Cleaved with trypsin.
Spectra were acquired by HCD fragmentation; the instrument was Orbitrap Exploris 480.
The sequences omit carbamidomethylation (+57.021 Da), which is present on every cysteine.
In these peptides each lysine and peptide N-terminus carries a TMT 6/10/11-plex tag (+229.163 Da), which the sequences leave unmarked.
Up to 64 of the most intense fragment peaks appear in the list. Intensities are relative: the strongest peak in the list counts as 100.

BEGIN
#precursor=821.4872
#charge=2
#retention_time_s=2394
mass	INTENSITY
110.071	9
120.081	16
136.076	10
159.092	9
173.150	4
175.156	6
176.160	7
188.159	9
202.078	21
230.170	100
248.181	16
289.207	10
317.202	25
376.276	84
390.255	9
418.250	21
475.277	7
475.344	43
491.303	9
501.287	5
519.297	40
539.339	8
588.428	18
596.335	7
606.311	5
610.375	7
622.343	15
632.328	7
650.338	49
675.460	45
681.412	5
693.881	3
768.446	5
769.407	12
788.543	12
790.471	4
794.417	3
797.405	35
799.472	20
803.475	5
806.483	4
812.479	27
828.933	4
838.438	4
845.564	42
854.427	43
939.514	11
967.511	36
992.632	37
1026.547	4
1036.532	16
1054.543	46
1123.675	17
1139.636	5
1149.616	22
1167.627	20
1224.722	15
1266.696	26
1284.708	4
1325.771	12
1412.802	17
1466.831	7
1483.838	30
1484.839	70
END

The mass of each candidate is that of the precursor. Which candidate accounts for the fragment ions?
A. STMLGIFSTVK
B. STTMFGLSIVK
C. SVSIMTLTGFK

Candidate B.

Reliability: high
Identified fragments: 230.170 whole tag; 376.276 y1; 650.338 b4; 1054.543 b8; 675.460 y4; 854.427 b6; 475.344 y2; 845.564 y6; 519.297 b3; 992.632 y7; 967.511 b7; 797.405 b5; 812.479 precursor-H2O²⁺; 1266.696 b10; 317.202 b1; 1149.616 b9-H2O; 418.250 b2; 1167.627 b9; 588.428 y3; 1123.675 y8; 1036.532 b8-H2O; 120.081 imm F; 622.343 a4; 1224.722 y9; 769.407 a5; 788.543 y5; 1325.771 y10; 939.514 a7; 289.207 a1; 491.303 a3; 390.255 a2; 632.328 b4-H2O; 501.287 b3-H2O; 1139.636 a9; 1026.547 a8